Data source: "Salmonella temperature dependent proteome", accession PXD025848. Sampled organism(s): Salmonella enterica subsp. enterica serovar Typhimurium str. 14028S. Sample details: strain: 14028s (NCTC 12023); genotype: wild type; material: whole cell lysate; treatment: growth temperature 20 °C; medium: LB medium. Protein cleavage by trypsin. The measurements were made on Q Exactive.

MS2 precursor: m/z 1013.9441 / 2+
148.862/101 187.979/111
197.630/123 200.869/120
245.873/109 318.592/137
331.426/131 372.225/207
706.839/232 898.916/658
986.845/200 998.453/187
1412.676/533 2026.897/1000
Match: DDPSEAPESGDKPDSQPQK - 60%; alternatively another sequence or form - 40%
Neutral mass: 2025.874 Da
Ions assigned: {"y(3) +PQK": 372.225, "y(13)": 1412.676, "y(13)++": 706.839, "y(17)++": 898.916, "parent": 2026.897}